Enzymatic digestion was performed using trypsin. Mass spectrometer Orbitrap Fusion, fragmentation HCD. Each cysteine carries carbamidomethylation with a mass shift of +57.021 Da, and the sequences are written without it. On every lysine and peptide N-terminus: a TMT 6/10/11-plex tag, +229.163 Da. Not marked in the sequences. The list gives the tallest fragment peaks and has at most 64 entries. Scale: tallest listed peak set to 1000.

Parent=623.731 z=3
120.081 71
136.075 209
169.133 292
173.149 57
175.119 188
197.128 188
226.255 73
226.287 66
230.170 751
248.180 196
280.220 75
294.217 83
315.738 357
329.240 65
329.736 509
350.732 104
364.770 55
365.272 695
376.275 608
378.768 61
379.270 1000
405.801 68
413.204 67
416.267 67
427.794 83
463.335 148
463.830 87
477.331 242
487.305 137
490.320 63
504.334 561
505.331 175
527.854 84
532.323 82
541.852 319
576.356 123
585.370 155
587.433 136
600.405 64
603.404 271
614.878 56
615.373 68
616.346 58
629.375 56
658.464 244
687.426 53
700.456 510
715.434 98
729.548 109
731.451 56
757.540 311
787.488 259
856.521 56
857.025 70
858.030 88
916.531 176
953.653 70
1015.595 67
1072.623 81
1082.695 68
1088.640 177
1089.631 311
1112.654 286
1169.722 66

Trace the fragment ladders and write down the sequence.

The precursor m/z of 623.731 at charge 3+ translates to a neutral mass of 1868.171 Da.

With water plus a proton (19.018) as the starting point, the y ladder from the C-terminus reads:
y1 376.275: +357.257 = K(+229.16)
y2 504.334: +128.059 = Q
y3 603.404: +99.070 = V
y4 700.456: +97.052 = P
y5 787.488: +87.032 = S
y6 916.531: +129.043 = E
y7 1015.595: +99.064 = V
y8 1112.654: +97.059 = P
Step from the last y ion to MH+: 756.52 = an unresolved gap

b series, read from the N-terminus, starting from a proton (1.007):
b1 587.433: +586.426 = K(+229.16) with the terminal +229.16
b2 658.464: +71.031 = A
b3 757.540: +99.076 = V
b5 953.653: +196.113 = possibly P + V
b6 1082.695: +129.042 = E
b7 1169.722: +87.027 = S

Matched peptide: KAVPVESPVQK. Calculated mass: 1868.170 Da.

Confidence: high, 99%
Peak labels: 376.275 is y1; 504.334 is y2; 603.404 is y3; 700.456 is y4; 350.732 is y4²⁺; 787.488 is y5; 916.531 is y6; 1015.595 is y7; 1112.654 is y8; 587.433 is b1; 294.217 is b1²⁺; 658.464 is b2; 329.736 is b2²⁺; 757.540 is b3; 379.270 is b3²⁺; 427.794 is b4²⁺; 953.653 is b5; 477.331 is b5²⁺; 1082.695 is b6; 541.852 is b6²⁺; 1169.722 is b7; 585.370 is b7²⁺; 487.305 is y2-NH3; 576.356 is b7-H2O²⁺; 169.133 is int VP-CO; 197.128 is int VP; 413.204 is int PVES; 230.170 is cleaved tag